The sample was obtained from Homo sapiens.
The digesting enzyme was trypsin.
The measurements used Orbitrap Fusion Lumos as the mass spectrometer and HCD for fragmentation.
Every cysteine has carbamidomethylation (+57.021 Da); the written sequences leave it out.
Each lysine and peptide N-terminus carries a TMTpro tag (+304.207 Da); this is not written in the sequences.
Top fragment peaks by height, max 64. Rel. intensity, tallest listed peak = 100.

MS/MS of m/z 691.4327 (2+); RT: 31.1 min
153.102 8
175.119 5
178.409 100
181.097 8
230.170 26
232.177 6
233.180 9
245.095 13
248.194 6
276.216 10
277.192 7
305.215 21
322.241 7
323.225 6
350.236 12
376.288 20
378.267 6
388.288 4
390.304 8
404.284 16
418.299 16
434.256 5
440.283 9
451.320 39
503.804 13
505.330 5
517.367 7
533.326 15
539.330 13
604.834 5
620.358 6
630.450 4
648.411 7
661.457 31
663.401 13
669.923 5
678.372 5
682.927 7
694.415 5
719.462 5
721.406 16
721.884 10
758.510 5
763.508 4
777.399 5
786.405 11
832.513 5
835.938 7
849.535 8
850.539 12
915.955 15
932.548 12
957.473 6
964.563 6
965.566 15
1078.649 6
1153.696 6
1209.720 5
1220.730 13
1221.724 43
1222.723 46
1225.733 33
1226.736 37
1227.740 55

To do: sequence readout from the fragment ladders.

The neutral mass is 1380.851 Da for the 2+ precursor at m/z 691.4327.

y series (read from the C-terminus; start 19.018, water plus a proton):
y1 451.320: +432.302 = K(+304.21)
y3 661.457: +210.137 = tentatively L/I + P, order unknown
y5 849.535: +188.078 = tentatively G + M, or S + T, order unknown
y6 964.563: +115.028 = D
Intact peptide (MH+) less the final y ion: 417.30 = L/I with the terminal +304.21

b ions: N-terminus first, starting mass one proton (1.007):
b1 418.299: +417.292 = L/I with the terminal +304.21
b2 533.326: +115.027 = D
b3 620.358: +87.032 = S
b4 721.406: +101.048 = T
Beyond the last b ion, up to the whole peptide (MH+, less water): 642.44 = a gap that this step does not resolve

Reading, N- to C-terminus: LDST[210.137]K (unresolved stretches are given as masses). Leu and Ile weigh the same, so both are written L.

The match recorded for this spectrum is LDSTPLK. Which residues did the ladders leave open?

210.137 = PL (calculated 210.137)
The whole peptide comes to 1380.847 Da, against 1380.851 measured.

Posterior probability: 95%
Annotation:
  305.215 cleaved tag
  390.304 a1
  418.299 b1
  451.320 y1
  505.330 a2
  533.326 b2
  620.358 b3
  661.457 y3
  721.406 b4
  832.513 y5-NH3
  849.535 y5
  964.563 y6